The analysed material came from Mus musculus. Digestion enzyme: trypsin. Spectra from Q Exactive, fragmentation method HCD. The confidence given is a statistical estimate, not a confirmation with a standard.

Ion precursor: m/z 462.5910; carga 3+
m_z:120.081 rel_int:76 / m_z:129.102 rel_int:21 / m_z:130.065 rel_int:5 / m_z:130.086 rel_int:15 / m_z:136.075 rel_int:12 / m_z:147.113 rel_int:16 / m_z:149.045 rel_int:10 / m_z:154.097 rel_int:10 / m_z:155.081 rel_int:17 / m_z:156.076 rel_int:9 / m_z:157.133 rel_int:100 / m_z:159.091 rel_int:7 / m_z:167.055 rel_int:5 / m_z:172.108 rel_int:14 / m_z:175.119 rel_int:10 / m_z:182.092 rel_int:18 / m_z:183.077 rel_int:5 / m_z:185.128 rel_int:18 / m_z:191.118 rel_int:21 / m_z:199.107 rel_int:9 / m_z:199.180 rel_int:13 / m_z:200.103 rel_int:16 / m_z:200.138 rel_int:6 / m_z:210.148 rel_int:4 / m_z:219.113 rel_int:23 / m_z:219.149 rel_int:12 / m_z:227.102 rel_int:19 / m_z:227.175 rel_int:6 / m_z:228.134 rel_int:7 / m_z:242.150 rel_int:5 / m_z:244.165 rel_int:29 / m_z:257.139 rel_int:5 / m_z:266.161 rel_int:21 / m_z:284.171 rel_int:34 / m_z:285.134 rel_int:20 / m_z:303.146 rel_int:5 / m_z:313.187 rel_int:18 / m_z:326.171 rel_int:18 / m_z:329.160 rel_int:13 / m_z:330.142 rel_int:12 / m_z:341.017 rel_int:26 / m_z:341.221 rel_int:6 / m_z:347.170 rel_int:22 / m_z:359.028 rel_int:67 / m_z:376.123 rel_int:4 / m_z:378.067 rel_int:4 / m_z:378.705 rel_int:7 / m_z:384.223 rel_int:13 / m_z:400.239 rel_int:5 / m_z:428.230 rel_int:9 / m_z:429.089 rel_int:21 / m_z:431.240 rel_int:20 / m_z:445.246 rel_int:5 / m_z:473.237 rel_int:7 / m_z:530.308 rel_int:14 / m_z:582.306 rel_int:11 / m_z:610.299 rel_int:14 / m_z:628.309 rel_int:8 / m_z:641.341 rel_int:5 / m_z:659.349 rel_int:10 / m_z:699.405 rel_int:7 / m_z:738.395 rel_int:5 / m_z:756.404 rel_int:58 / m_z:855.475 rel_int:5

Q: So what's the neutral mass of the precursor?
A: Using (m/z − 1.00728) × 3, the mass is 1384.751 Da.

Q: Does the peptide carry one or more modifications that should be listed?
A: No modification to report.

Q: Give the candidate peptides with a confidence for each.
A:
1. AIQAFVPEVFHK - very high

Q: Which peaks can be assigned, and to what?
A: 120.081 -> Imm-F; 129.102 -> y1-H2O; 130.086 -> y1-NH3; 147.113 -> y1; 157.133 -> a2; 185.128 -> b2; 266.161 -> y2-H2O; 284.171 -> y2; 313.187 -> b3; 326.171 -> internal VPE; 347.170 -> internal QAF; 378.705 -> y6++; 384.223 -> b4; 431.240 -> y3; 473.237 -> internal FVPE; 530.308 -> y4; 610.299 -> internal PEVFH; 641.341 -> y5-H2O; 659.349 -> y5; 738.395 -> y6-H2O; 756.404 -> y6; 855.475 -> y7

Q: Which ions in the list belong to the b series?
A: b2, b3 and b4.

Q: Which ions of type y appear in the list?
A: y1, y2, y3, y4, y5, y6 and y7.